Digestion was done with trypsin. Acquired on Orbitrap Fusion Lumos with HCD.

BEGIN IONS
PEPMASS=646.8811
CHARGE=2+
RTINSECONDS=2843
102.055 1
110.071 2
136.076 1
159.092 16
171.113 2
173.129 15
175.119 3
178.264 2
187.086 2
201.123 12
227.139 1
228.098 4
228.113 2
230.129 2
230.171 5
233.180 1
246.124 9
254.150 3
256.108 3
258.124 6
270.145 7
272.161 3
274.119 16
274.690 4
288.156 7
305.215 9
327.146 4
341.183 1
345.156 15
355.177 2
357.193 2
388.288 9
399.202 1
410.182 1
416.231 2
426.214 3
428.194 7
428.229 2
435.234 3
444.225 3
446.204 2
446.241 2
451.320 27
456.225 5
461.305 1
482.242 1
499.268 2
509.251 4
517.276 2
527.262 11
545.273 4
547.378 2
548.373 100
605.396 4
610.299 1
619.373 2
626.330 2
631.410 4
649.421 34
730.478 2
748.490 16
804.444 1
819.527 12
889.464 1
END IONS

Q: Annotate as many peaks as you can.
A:
548.373  y2+
649.421  y3+
451.320  y1+
159.092  immonium W
274.119  int(SW)
748.490  y4+
173.129  a2+
345.156  int(SWA)
201.123  b2+
819.527  y5+
527.262  b5-H2O+
246.124  int(SW-CO)
305.215  whole tag
270.145  b3-H2O+
288.156  b3+
258.124  int(WA)
456.225  b4-H2O+
631.410  y3-H2O+
327.146  int(SWA-H2O)
545.273  b5+
272.161  int(AVT)
444.225  int(VSWA)
254.150  int(AVT-H2O)
256.108  int(SW-H2O)
517.276  a5+
730.478  y4-H2O+
171.113  int(AV)
626.330  b6-H2O+
357.193  int(WAV)
230.129  int(WA-CO)

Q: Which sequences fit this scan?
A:
  TVSWAVTPK(+304.21) | almost certain

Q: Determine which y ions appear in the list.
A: y1, y2, y3, y4 and y5.

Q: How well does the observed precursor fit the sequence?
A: The deviation from the calculated m/z of 646.8803 is +1.2 ppm.

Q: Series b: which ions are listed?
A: b2, b3 and b5.